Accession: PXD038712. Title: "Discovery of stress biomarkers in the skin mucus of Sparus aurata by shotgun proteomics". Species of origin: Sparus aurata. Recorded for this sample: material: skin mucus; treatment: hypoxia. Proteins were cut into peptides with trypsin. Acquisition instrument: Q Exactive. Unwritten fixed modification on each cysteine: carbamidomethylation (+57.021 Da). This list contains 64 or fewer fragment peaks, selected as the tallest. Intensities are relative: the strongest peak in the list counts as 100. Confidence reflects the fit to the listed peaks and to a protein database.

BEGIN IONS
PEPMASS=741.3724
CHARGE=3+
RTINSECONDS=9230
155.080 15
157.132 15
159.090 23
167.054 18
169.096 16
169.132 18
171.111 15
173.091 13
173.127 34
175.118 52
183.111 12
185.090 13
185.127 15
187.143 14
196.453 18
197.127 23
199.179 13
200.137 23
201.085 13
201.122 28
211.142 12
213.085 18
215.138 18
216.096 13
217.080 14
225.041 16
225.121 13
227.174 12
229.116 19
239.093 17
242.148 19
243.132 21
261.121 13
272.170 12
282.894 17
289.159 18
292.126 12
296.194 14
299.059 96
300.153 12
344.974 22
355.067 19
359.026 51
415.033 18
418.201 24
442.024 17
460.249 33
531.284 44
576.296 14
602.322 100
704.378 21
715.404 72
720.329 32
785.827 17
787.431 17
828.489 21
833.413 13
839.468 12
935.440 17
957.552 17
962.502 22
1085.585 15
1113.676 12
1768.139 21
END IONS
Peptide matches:
* SDLGQSLYAMAEQLIALENR: 0.90
PTMs: none; Molecular formula: C95H156N26O33S; Error: -4.3 ppm; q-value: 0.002; Specificity: one end was not made by the enzyme; Stretches of unproven order: S1-A9, M10-A11, E12-Q13
Ion assignments: 602.322: y5, 715.404: y6, 175.118: y1, 531.284: y4, 418.201: y3, 828.489: y7, 289.159: y2, 935.440: b9, 1085.585: y9